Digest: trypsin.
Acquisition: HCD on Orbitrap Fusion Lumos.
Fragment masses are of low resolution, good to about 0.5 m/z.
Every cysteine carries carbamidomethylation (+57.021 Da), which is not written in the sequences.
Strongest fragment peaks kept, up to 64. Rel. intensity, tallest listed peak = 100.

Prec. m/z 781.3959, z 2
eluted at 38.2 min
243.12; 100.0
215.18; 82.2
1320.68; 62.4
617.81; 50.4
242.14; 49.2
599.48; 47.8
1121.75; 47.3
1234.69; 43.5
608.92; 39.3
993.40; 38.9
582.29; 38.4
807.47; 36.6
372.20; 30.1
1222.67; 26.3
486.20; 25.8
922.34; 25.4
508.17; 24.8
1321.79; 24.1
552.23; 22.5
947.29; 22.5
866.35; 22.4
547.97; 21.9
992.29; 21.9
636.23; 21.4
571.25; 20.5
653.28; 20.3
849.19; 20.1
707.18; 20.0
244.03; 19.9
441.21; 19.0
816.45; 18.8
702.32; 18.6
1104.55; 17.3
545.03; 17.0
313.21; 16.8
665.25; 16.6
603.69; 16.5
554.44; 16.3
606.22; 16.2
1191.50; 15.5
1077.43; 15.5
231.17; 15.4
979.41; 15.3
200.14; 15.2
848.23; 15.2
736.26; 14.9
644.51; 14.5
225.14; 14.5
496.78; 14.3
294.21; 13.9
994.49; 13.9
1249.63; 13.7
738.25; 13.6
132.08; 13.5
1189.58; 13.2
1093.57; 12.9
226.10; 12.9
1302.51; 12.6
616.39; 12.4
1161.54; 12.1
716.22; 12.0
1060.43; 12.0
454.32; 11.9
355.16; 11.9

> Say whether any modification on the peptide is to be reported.
No, there is none to report.

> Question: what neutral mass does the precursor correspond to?
With 1.00728 as the proton mass, (m/z − 1.00728) × 2 = 1560.777 Da.

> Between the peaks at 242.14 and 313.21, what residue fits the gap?
The gap comes to 71.07. The residue that fits is alanine (A), residue mass 71.04.

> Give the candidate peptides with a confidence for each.
LQAQQADAALEEFK
Reliability: almost certain

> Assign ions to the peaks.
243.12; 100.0 unassigned
215.18; 82.2 unassigned
1320.68; 62.4 y12
617.81; 50.4 unassigned
242.14; 49.2 b2
599.48; 47.8 unassigned
1121.75; 47.3 y10
1234.69; 43.5 unassigned
608.92; 39.3 unassigned
993.40; 38.9 y9
582.29; 38.4 unassigned
807.47; 36.6 y7
372.20; 30.1 unassigned
1222.67; 26.3 unassigned
486.20; 25.8 unassigned
922.34; 25.4 y8
508.17; 24.8 unassigned
1321.79; 24.1 y12 isotope
552.23; 22.5 y4 or b5-NH3
947.29; 22.5 unassigned
866.35; 22.4 unassigned
547.97; 21.9 unassigned
992.29; 21.9 unassigned
636.23; 21.4 unassigned
571.25; 20.5 unassigned
653.28; 20.3 unassigned
849.19; 20.1 unassigned
707.18; 20.0 unassigned
244.03; 19.9 unassigned
441.21; 19.0 b4
816.45; 18.8 unassigned
702.32; 18.6 unassigned
1104.55; 17.3 y10-NH3
545.03; 17.0 unassigned
313.21; 16.8 b3
665.25; 16.6 y5
603.69; 16.5 unassigned
554.44; 16.3 unassigned
606.22; 16.2 unassigned
1191.50; 15.5 unassigned
1077.43; 15.5 unassigned
231.17; 15.4 unassigned
979.41; 15.3 unassigned
200.14; 15.2 unassigned
848.23; 15.2 unassigned
736.26; 14.9 y6
644.51; 14.5 unassigned
225.14; 14.5 b2-NH3
496.78; 14.3 unassigned
294.21; 13.9 y2
994.49; 13.9 y9 isotope
1249.63; 13.7 y11
738.25; 13.6 b7-NH3
132.08; 13.5 unassigned
1189.58; 13.2 unassigned
1093.57; 12.9 unassigned
226.10; 12.9 unassigned
1302.51; 12.6 unassigned
616.39; 12.4 unassigned
1161.54; 12.1 unassigned
716.22; 12.0 unassigned
1060.43; 12.0 unassigned
454.32; 11.9 unassigned
355.16; 11.9 unassigned

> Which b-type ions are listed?
b2, b3 and b4.

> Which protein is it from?
Centrosomal protein of 112 kDa (CEP112, Q8N8E3, Homo sapiens), residues 594 to 607.

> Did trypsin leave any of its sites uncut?
None were missed.